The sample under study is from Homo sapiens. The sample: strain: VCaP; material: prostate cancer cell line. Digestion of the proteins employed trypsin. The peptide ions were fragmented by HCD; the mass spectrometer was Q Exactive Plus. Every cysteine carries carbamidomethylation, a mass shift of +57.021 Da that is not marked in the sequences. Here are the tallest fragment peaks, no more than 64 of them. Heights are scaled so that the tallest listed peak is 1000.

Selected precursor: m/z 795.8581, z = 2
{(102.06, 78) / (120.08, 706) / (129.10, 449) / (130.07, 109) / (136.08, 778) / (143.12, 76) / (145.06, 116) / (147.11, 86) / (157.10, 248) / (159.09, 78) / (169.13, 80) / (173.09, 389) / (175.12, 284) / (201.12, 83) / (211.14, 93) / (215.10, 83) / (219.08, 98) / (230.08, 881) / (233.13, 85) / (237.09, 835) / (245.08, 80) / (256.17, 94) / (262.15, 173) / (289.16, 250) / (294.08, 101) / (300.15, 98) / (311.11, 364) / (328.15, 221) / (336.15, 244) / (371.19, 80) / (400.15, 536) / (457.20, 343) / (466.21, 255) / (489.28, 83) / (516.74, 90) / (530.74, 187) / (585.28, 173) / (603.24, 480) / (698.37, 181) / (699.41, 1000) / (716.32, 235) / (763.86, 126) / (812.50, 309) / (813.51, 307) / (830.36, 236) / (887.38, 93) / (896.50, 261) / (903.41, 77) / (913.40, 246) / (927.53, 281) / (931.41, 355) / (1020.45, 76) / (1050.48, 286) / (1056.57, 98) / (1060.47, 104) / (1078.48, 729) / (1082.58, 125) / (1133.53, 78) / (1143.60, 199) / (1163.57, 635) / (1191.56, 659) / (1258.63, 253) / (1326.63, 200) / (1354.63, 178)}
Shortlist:
1. RDESDINTFIYM[+15.9949]A | 0.99
Modified residues: oxidation on M12
Elemental formula: C68H103N17O25S
Theoretical neutral mass: 1589.7032 Da
Share of listed intensity explained: 56%
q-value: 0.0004
Observed mass: 1589.702 Da
Stretches of unproven order: R1-D5, M12-A13
Annotation: 237.09 -> y2 +M[+15.9949]A; 400.15 -> y3 +Y; 603.24 -> b5; 716.32 -> b6 +I; 830.36 -> b7 +N; 931.41 -> b8 +T; 466.21 -> b8++; 1078.48 -> b9 +F; 1191.56 -> b10 +I; 1354.63 -> b11 +Y; 173.09 -> y2-CH4SO; 219.08 -> y2-H2O; 336.15 -> y3-CH4SO; 913.40 -> b8-H2O; 457.20 -> b8-H2O++; 1060.47 -> b9-H2O; 530.74 -> b9-H2O++; 903.41 -> a8; 1050.48 -> a9; 1163.57 -> a10; 1326.63 -> a11; 763.86 -> prec-CH4SO++; 245.08 -> int DE; 311.11 -> int YM[+15.9949]; 102.06 -> immonium E; 120.08 -> immonium F; 136.08 -> immonium Y